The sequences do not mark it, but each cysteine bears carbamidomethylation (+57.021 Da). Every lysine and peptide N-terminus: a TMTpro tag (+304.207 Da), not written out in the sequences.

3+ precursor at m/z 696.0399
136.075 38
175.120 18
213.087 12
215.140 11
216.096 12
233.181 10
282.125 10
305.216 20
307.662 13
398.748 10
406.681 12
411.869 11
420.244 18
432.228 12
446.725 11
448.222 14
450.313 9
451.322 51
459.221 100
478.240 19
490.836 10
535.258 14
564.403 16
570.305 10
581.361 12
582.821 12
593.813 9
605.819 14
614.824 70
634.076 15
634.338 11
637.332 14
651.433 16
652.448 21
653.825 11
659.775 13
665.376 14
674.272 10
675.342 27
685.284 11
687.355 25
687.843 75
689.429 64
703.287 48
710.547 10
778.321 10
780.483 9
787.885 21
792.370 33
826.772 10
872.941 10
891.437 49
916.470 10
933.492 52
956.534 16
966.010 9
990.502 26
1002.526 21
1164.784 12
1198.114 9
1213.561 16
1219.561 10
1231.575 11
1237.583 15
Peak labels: 451.322 (y1), 564.403 (y2), 651.433 (y3), 780.483 (y4), 420.244 (b1), 792.370 (b4), 891.437 (b5), 990.502 (b6), 305.216 (whole tag)
Sequence: DQEDVVSQTESLK
Reliability: secure
Other contenders: none close
Modified residues: only the fixed ones | Precursor error: -5.2 ppm | Share of listed intensity explained: 18% | Backbone bonds with an ion: 8 of 12 | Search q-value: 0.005 | Source protein: Msx2-interacting protein (SPEN, Q96T58) | Residues: 3584-3596 | Protein's organism: Homo sapiens | Order not shown by the fragments: Q2-D4, S7-T9

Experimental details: The sample was taken from Homo sapiens. Recorded for this sample: run type: fraction series; material: spinal cord tissue; extract: high-pH reversed-phase peptide fraction; fraction: 43. enzyme=trypsin. Instrument: Orbitrap Astral; fragmentation: HCD.